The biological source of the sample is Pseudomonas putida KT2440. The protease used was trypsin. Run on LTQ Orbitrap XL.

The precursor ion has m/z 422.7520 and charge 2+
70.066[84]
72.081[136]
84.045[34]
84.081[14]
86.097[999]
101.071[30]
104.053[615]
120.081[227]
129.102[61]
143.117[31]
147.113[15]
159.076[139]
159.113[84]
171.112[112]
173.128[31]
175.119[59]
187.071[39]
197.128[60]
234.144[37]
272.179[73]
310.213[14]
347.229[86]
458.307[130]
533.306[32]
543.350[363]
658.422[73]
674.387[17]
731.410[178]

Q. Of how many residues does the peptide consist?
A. 8 residues in total.

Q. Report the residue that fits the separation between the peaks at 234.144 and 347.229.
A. A difference of 113.085 is observed; it matches leucine or isoleucine (L/I), residue mass 113.084.

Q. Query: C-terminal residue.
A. K, that is, lysine.

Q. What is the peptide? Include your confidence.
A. LGMPVLSK
Posterior probability: 99%

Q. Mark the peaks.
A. {"Imm-P": 70.066, "Imm-V": 72.081, "Imm-K-NH3": 84.081, "Imm-L/I": 86.097, "Imm-M": 104.053, "y1-H2O": 129.102, "a2": 143.117, "y1": 147.113, "b2": 171.112, "int(PV)": 197.128, "y2": 234.144, "y5 2+": 272.179, "int(PVL)": 310.213, "y3": 347.229, "y5": 543.350, "y6": 674.387, "y7": 731.410}

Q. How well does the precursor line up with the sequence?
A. The calculated value is m/z 422.7517, and the resulting error is +0.8 ppm.